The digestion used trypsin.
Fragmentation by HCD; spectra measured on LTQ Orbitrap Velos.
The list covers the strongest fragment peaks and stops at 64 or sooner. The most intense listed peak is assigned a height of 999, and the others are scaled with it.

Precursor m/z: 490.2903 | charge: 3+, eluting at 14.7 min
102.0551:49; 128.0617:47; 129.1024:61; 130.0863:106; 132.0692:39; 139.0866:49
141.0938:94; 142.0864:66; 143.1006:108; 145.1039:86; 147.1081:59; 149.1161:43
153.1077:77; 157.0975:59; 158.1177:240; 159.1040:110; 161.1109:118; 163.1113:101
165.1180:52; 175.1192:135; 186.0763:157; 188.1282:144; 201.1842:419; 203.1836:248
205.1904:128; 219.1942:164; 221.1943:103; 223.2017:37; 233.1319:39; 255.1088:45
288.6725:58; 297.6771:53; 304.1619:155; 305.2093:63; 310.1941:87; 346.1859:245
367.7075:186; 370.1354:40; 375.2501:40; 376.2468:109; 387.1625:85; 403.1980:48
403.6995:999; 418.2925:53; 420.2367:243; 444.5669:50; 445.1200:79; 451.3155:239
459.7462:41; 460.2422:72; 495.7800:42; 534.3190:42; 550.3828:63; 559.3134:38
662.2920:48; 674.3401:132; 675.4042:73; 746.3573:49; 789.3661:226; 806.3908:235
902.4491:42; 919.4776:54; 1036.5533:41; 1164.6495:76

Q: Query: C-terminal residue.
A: The residue is lysine (K).

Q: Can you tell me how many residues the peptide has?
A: It has 7 residues.

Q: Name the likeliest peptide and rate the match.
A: [iTRAQ8plex]-DRDDIVK[iTRAQ8plex] (99%)

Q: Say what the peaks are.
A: b4++ at 403.6995, b3++ at 346.1859, b1+ at 420.2367, y1+ at 451.3155, b4+ at 806.3908, b4-NH3+ at 789.3661, b3-NH3+ at 674.3401, internal-RDD at 387.1625, b5++ at 460.2422, whole tag at 305.2093, y2+ at 550.3828, b2++ at 288.6725, b5+ at 919.4776, b5-NH3+ at 902.4491, b2-NH3+ at 559.3134

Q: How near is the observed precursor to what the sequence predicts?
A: Computed m/z 490.2908, giving -1.1 ppm error.

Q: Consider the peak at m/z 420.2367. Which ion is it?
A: Assignment for m/z 420.2367: b1+, i.e. the first residue (D), charge 1+.

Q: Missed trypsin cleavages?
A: Number missed: 1, directly after R2.